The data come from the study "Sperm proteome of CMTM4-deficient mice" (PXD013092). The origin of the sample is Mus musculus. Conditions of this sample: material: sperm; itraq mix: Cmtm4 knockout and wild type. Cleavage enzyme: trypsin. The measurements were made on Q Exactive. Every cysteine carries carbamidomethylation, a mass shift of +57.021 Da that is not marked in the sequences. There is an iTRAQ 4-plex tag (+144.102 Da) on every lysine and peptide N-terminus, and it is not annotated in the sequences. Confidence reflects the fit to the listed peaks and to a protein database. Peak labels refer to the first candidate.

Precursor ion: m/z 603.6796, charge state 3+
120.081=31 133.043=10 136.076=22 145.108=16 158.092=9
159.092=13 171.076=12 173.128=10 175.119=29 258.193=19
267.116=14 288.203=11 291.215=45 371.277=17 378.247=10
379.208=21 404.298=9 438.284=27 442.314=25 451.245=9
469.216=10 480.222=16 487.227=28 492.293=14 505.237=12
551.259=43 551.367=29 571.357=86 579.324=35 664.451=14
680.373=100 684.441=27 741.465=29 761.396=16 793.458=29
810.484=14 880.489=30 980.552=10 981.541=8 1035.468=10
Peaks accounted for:
175.119	y1+
379.208	y3+
492.293	y4+
579.324	y5+
680.373	y6+
793.458	y7+
880.489	y8+
981.541	y9+
258.193	b1+
371.277	b2+
442.314	b3+
571.357	b4+
684.441	b5+
741.465	b6+
158.092	y1-NH3+
810.484	b7-H2O+
120.081	immonium F
145.108	intact tag
Suggested sequence: LIAELGSTSITSLGFR
Reliability: firm
Modifications: only the fixed ones
Calculated monoisotopic mass: 1808.0165 Da
Intensity explained: 59%
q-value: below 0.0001
Neutral mass: 1808.017 Da
Order not fixed by the main ion series: G14-F15